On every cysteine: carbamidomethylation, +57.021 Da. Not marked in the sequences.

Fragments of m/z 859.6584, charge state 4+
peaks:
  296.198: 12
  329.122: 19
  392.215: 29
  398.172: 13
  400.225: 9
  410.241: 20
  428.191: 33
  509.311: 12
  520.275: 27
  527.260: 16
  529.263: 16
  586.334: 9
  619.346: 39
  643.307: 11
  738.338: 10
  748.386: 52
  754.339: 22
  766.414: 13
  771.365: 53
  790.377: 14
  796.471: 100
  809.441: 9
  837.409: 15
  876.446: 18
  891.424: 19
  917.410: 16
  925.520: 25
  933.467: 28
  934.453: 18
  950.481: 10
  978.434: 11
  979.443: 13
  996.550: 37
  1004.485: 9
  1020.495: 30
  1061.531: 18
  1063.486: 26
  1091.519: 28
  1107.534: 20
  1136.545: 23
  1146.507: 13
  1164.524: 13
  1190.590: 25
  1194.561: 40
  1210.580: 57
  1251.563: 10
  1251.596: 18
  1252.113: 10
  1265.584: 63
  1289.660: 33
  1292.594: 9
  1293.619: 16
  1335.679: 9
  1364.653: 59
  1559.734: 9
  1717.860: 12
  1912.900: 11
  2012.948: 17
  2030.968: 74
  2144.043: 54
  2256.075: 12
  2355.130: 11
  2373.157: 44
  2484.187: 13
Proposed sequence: K[Carbamyl]DIENQYETQITQIEHEVSSSGQEVQSSAK [70%] or [Carbamyl]-KDIENQYETQITQIEHEVSSSGQEVQSSAK [20%]
Protein's organism: Homo sapiens
Precursor neutral mass: 3434.604 Da
Ions assigned (top candidate): 392.22 -> y4 | 520.28 -> y5 | 619.35 -> y6 | 748.39 -> y7 | 876.45 -> y8 | 933.47 -> y9 | 1020.50 -> y10 | 1107.53 -> y11 | 1194.56 -> y12 | 1293.62 -> y13 | 1559.73 -> y15 | 2030.97 -> y19 | 2144.04 -> y20 | 1136.55 -> y21(2+) | 2373.16 -> y22 | 1251.60 -> y23(2+) | 400.23 -> b3 | 529.26 -> b4 | 643.31 -> b5 | 771.37 -> b6 | 1063.49 -> b8 | 1164.52 -> b9 | 1292.59 -> b10 | 1912.90 -> y18-NH3 | 2012.95 -> y19-H2O | 2355.13 -> y22-H2O | 2484.19 -> y23-H2O | 754.34 -> b6-NH3 | 917.41 -> b7-NH3 | 1146.51 -> b9-H2O

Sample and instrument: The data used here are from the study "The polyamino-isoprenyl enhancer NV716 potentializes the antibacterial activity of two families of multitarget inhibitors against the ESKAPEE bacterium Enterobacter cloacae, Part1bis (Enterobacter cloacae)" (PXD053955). The origin of the sample is Enterobacter cloacae. Sample details: strain: ATCC 23355; material: cell lysate; extract: streptavidin enrichment of click-labelled proteins. Protease: trypsin. MS/MS acquired on Q Exactive Plus. Fragment peaks have been charge-reduced to 1+ wherever their charge could be determined.